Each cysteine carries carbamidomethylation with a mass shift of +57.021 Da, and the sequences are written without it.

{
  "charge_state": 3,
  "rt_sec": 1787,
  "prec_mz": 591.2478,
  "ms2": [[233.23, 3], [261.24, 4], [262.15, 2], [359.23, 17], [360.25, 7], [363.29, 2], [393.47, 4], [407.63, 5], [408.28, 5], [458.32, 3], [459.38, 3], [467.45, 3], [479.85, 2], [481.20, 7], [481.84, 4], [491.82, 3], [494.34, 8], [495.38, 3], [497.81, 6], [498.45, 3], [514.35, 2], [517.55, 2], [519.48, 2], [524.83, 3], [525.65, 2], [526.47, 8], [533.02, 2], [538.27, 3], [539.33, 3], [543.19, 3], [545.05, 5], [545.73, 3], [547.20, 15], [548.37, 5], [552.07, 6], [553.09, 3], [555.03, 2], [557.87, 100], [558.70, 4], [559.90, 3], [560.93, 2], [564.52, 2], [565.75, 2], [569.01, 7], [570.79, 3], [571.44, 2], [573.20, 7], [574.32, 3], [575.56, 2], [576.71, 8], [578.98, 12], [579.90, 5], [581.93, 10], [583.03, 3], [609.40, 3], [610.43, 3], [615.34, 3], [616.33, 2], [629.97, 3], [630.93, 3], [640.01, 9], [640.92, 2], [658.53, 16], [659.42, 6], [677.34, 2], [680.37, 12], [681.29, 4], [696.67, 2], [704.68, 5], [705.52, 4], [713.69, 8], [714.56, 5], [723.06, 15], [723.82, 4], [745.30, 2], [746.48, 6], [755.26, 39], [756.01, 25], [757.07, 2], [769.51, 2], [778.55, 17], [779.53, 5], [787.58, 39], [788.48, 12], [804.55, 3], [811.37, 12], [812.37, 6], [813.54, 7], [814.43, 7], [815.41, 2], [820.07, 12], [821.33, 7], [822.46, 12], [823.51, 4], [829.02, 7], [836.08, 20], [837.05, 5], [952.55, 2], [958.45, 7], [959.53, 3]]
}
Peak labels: 363.29 y3 +TDK; 494.34 y4 +M; 609.40 y5 +D; 680.37 y6 +A; 811.37 y7 +M; 958.45 y8 +F; 658.53 y11(2+) +GYH; 723.06 y12(2+) +E; 787.58 y13(2+) +E; 836.08 y14(2+) +P; 557.87 y14(3+); 514.35 b5; 547.20 b9(2+); 640.01 b11(2+) +AD; 756.01 b13(2+) +MT; 778.55 y13-18(2+); 495.38 y4+i; 681.29 y6+i; 812.37 y7+i; 959.53 y8+i
Top candidate: TPEEGYHFMADMTDK, high, 99%
Mods: none
Theoretical neutral mass: 1770.7229 Da
Intensity explained: 45%
Backbone bonds with an ion: 12 of 14
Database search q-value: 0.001
Protein match: Arylsulfatase AtsD (atsD, A0A2I7W4C5)
Position in protein: 202-216
Organism: Mycobacterium tuberculosis
Precursor neutral mass: 1770.722 Da

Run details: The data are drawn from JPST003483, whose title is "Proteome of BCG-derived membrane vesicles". Organism of origin: Mycobacterium tuberculosis variant bovis BCG. Sample conditions: strain: BCG; material: membrane vesicles; extract: SDS-PAGE in-gel tryptic digest. Proteins were proteolysed with trypsin. The instrument used was LTQ Orbitrap Velos Pro. Fragment tolerance: 0.5 m/z.